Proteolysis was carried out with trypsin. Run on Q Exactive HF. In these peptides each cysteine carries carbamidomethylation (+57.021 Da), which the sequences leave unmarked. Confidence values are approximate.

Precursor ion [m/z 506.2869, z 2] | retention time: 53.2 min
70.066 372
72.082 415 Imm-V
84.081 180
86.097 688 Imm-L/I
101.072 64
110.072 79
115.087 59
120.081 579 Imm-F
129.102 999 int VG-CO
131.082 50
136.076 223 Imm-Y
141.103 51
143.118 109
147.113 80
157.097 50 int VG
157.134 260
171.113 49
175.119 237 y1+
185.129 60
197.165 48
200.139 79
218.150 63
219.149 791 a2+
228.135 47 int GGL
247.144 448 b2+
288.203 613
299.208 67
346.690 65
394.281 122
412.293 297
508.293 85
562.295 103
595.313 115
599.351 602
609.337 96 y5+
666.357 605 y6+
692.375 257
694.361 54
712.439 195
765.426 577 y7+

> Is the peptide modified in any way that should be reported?
Modifications to report: none.

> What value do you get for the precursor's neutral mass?
The calculation (m/z − 1.00728) × 2 returns 1010.559 Da.

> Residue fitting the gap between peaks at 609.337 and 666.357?
The spacing of 57.020 matches glycine (G), whose residue mass is 57.021.

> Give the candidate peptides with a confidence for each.
VFVGGLTYR (very high)
Probably mixed in: GLKLPVDIR/2 at m/z 505.82, with b2+ = 171.113; y2+ = 288.203; b3+ = 299.208; b4+ = 412.293; y5+ = 599.351; y6+ = 712.439